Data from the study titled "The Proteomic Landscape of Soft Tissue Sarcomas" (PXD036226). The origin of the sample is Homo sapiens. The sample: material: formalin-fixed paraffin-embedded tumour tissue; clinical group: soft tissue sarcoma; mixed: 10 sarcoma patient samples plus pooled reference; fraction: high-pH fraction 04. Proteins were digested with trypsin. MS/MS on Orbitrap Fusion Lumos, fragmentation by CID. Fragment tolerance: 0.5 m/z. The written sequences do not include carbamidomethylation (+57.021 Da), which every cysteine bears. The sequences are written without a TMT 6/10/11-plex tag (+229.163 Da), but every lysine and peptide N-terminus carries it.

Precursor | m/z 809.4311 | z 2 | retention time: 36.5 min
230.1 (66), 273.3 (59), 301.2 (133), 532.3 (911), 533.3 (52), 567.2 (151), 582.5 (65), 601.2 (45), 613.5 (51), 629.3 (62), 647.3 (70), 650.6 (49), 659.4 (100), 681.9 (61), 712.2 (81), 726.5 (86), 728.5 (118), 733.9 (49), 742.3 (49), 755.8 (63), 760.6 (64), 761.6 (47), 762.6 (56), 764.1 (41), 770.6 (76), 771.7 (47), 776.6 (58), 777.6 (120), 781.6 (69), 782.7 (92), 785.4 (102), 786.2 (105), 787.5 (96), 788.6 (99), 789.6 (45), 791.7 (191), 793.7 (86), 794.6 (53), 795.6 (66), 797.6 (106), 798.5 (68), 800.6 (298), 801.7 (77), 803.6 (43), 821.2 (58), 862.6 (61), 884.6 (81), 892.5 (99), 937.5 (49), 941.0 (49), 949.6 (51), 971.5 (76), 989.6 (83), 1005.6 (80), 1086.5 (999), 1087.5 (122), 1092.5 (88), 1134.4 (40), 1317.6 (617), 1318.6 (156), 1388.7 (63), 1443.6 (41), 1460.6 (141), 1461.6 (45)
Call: APQSLASSN(+0.98)SAQAR [high]
Modifications: deamidation on N9 | Error: +9.6 ppm | Bonds covered: 9 of 13 | Order taken from the database: P2-Q3, S10-A13
Peak assignments: 1086.5 b9, 532.3 y5, 1317.6 y13, 800.6 precursor-18(2+), 1318.6 y13+i, 301.2 b1, 1087.5 b9+i, 797.6 b6, 659.4 y13(2+), 892.5 y9, 1092.5 y11, 726.5 b5, 884.6 b7, 1005.6 y10, 971.5 b8, 647.3 y6, 798.5 b6+i, 629.3 y6-18, 273.3 a1, 821.2 y8, 533.3 y5+i, 613.5 b4, 1443.6 b13